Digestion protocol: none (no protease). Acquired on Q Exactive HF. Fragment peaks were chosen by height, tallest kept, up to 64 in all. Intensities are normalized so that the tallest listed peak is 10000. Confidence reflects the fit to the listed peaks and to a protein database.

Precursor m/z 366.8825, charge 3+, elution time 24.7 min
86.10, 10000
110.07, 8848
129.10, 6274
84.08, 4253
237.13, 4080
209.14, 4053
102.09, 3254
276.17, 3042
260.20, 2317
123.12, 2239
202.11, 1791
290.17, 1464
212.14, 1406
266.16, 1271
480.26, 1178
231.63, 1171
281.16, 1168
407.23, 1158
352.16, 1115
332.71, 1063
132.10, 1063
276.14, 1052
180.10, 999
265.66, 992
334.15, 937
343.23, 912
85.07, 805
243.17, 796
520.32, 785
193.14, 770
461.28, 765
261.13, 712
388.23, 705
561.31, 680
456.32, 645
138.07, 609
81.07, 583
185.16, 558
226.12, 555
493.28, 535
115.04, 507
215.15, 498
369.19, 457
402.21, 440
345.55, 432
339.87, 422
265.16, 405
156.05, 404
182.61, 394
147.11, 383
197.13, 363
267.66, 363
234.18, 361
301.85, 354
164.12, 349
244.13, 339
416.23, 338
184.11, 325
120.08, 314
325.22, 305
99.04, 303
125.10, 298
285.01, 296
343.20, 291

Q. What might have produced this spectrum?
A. HVDKVIM[+15.9949]KL (99%)

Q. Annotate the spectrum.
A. 86.10 immonium L/I; 110.07 immonium H; 84.08 immonium K-NH3; 237.13 b2; 209.14 a2; 260.20 y2; 290.17 b5++; 480.26 b4; 231.63 b4-H2O++; 281.16 b5-H2O++; 407.23 y3; 352.16 b3; 132.10 y1; 276.14 internal M[+15.9949]K; 334.15 b3-H2O; 343.23 y3-CH4SO; 243.17 y2-NH3; 520.32 y4; 261.13 internal IM[+15.9949]; 561.31 b5-H2O; 345.55 parent-CH4SO+++; 244.13 internal DK; 343.20 internal VDK

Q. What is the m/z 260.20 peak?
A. What appears at m/z 260.20 is y2, namely the last 2 residues (KL), charge 1+.

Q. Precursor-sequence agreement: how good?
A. Using the theoretical m/z of 366.8828, one obtains an error of -0.9 ppm.

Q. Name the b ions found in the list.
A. b2, b3, b4 and b5.

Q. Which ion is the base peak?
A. Identity of m/z 86.10: immonium L/I - the immonium ion of leucine or isoleucine.